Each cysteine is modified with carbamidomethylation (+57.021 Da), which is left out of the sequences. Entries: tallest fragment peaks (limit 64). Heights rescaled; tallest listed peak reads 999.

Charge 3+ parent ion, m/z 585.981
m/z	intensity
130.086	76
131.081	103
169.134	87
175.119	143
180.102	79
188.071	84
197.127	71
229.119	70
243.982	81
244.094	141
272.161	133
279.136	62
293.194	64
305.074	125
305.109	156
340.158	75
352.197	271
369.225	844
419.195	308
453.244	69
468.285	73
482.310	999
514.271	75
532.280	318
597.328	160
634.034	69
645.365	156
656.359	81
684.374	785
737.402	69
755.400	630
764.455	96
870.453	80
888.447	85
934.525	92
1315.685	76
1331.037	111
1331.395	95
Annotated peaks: [(131.081, "a2"), (175.119, "y1"), (229.119, "internal LD"), (244.094, "internal DQ"), (272.161, "b3"), (352.197, "y3-NH3"), (369.225, "y3"), (419.195, "b4"), (468.285, "b5-CH4SO"), (482.310, "y4"), (514.271, "b5-H2O"), (532.280, "b5"), (597.328, "y5"), (645.365, "b6"), (684.374, "y6"), (737.402, "y7-H2O"), (755.400, "y7"), (870.453, "b8-H2O"), (888.447, "b8")]
Assignment: SALM[Oxidation]LLDQLASDLPPR [0.99]
Mods: oxidation on M4; Chemical formula: C76H130N20O25S; Calculated monoisotopic mass: 1754.9237 Da; Backbone bonds with an ion: 11 of 15; Source protein: Importin N-terminal domain-containing protein (SMACR_03371, A0A8S8ZXC8); Organism: Sordaria macrospora; Order not fixed by the main ion series: S1-L3, D7-Q8

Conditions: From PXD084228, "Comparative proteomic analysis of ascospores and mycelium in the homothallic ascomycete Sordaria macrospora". Organism(s): Sordaria macrospora. Sample conditions: genotype: wild type; medium: SWG medium. Proteolysis was carried out with trypsin. Tandem mass spectra were obtained on Q Exactive HF by means of HCD fragmentation.